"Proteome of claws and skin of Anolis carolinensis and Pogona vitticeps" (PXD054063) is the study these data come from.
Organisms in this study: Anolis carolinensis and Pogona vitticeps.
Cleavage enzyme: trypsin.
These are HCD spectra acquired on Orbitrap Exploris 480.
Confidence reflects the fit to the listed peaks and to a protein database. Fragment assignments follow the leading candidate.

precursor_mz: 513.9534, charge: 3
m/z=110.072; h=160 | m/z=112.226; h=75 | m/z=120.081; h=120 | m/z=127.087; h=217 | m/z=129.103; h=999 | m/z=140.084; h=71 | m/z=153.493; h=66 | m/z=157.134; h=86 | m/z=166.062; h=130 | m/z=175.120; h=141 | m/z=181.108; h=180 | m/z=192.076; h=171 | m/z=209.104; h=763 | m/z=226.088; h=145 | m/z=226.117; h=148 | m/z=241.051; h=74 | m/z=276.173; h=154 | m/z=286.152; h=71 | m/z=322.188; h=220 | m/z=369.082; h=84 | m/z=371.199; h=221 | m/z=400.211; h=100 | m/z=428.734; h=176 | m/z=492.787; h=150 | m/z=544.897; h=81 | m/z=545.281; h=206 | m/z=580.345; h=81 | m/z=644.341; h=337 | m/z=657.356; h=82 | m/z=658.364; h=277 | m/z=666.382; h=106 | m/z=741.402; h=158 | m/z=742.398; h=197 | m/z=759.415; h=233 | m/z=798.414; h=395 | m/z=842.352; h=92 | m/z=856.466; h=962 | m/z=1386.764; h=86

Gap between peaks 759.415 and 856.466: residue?
The peaks are 97.051 apart, matching proline (P) with residue mass 97.053.

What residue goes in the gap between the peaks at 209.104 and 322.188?
The interval measures 113.084 and matches leucine or isoleucine (L/I), residue mass 113.084.

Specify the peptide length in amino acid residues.
13 residues.

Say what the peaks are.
[(175.120, "y1"), (545.281, "y4"), (658.364, "y5"), (759.415, "y6"), (856.466, "y7"), (428.734, "y7++"), (492.787, "y8++"), (666.382, "y11++"), (209.104, "b2"), (322.188, "b3"), (286.152, "y2-NH3"), (741.402, "y6-H2O"), (371.199, "y6-H2O++"), (181.108, "a2"), (276.173, "FK internal"), (110.072, "imm(H)"), (120.081, "imm(F)")]

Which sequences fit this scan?
AHISFKPTINQQR - 0.99

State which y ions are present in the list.
y1, y4, y5, y6, y7, y8 and y11.